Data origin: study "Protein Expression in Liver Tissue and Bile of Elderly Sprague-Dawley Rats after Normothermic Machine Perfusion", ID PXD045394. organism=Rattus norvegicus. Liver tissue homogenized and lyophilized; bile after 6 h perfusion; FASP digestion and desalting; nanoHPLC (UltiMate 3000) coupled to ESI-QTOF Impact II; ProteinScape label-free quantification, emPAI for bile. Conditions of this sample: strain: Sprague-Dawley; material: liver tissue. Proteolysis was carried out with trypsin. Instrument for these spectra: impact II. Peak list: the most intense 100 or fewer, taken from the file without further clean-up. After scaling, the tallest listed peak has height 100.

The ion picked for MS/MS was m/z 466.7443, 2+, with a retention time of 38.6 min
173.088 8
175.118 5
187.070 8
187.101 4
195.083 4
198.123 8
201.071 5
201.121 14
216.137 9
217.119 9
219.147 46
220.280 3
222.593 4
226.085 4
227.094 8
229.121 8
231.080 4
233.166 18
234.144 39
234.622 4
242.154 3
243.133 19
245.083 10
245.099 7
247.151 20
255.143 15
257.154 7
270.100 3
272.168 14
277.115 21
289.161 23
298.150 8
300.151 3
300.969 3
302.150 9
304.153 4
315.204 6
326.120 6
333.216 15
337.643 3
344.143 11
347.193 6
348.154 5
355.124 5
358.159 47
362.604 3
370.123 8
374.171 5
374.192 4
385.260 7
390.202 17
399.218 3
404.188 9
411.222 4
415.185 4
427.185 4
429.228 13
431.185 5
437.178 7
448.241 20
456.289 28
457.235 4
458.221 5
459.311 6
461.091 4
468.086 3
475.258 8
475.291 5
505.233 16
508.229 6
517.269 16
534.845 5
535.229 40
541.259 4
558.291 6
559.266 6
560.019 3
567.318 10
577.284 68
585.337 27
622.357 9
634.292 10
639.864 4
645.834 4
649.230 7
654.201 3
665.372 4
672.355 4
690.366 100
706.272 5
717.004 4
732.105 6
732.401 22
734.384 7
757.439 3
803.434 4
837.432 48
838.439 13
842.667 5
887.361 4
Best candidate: EAFEAIPR (prob. 0.90)
Molecular formula: C42H65N11O13 | Calculated monoisotopic mass: 931.4763 Da | Error: -2.4 ppm | Bonds covered: 7 of 7 | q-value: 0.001 | Protein: T-complex protein 1 subunit theta (Cct8, D4ACB8) | Organism: Rattus norvegicus | Stretches of unproven order: none
Peak labels: 175.118: y1+, 272.168: y2+, 385.260: y3+, 456.289: y4+, 585.337: y5+, 732.401: y6+, 803.434: y7+, 348.154: b3+, 255.143: y2-NH3+, 567.318: y5-H2O+, 173.088: a2+, 458.221: prec-NH3++